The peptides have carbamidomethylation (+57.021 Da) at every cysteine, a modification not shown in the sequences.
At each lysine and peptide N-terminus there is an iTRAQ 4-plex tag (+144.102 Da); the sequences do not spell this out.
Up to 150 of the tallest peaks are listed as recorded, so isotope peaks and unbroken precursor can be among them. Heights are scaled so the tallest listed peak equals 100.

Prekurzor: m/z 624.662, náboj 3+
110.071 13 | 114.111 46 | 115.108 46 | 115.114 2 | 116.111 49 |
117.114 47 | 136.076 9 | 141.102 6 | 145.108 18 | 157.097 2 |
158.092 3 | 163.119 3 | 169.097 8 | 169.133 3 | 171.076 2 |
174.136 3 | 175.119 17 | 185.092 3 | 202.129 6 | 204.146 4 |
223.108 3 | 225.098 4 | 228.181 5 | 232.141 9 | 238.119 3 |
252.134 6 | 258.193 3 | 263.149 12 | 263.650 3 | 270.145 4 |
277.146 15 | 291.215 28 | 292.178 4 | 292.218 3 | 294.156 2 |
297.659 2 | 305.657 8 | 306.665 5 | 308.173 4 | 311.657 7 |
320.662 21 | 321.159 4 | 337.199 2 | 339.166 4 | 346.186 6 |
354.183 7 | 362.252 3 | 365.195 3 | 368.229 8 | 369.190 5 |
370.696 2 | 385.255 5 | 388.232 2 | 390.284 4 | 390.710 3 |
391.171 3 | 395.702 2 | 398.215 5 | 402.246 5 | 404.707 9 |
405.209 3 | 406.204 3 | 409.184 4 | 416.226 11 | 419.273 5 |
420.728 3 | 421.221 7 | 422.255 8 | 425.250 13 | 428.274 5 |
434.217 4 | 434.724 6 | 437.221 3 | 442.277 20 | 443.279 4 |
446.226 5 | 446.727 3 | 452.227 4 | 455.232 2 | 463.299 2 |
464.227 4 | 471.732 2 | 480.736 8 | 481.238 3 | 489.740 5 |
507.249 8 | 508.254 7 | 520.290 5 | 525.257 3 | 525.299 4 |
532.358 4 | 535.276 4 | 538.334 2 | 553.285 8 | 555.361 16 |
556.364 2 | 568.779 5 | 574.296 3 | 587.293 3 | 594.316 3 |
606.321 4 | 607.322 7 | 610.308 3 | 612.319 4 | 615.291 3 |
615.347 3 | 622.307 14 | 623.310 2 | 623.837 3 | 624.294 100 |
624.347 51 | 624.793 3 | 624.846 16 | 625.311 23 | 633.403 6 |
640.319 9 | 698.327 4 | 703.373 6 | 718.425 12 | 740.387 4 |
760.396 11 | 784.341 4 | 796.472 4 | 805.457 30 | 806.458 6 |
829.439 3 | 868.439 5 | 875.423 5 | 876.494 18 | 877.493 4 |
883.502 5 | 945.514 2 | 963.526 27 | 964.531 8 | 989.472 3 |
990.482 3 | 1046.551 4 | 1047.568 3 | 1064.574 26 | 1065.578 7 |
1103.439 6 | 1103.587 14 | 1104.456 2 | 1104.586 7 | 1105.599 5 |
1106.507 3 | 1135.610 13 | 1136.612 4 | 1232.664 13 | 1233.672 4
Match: SPSHSPATSASYIGPIR
Confidence: 0.99
Mods: only the fixed ones; Chemical formula: C79[13C]3H130N23[15N]O26; Calculated mass: 1870.9659 Da; Backbone bonds with an ion: 14 of 16; Neutral mass: 1870.964 Da
Peak identities: [(110.07, "Imm-H"), (114.11, "reporter ion"), (115.11, "reporter ion"), (115.11, "reporter ion"), (116.11, "reporter ion"), (117.11, "reporter ion"), (136.08, "Imm-Y"), (141.10, "internal PA-28"), (145.11, "intact tag"), (157.10, "internal PS-28"), (158.09, "y1-17"), (169.10, "internal PA"), (175.12, "y1"), (185.09, "internal PS"), (204.15, "a1"), (225.10, "internal SH"), (232.14, "b1"), (252.13, "internal PAT-18"), (270.15, "internal PAT"), (277.15, "b4^2"), (311.66, "b5-18^2"), (320.66, "b5^2"), (368.23, "y3-17"), (369.19, "b6^2"), (385.26, "y3"), (388.23, "a3"), (395.70, "b7-18^2"), (398.22, "b3-18"), (404.71, "b7^2"), (405.21, "b7^2 13C"), (409.18, "internal PSHS"), (416.23, "b3"), (425.25, "y4-17"), (442.28, "y4"), (443.28, "y4 13C"), (446.23, "b8-18^2"), (446.73, "b8-18^2 13C"), (455.23, "b8^2"), (489.74, "b9-18^2"), (525.26, "b10-18^2"), (535.28, "b4-18"), (538.33, "y5-17"), (553.29, "b4"), (555.36, "y5"), (556.36, "y5 13C"), (568.78, "b11-18^2"), (612.32, "a5"), (622.31, "b5-18"), (623.31, "b5-18 13C"), (640.32, "b5"), (718.43, "y6"), (805.46, "y7"), (806.46, "y7 13C"), (876.49, "y8"), (877.49, "y8 13C"), (945.51, "y9-18"), (963.53, "y9"), (964.53, "y9 13C"), (1064.57, "y10"), (1065.58, "y10 13C"), (1135.61, "y11"), (1136.61, "y11 13C"), (1232.66, "y12"), (1233.67, "y12 13C")]

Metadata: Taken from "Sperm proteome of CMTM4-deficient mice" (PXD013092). Sample from Mus musculus. Pooled sperm proteins reduced with DTT, alkylated with iodoacetamide, trypsin digested overnight, iTRAQ labelled; analysed on a Q Exactive. Recorded for this sample: material: sperm; itraq mix: Cmtm4 knockout and wild type. Protease used: trypsin. Source instrument: Q Exactive.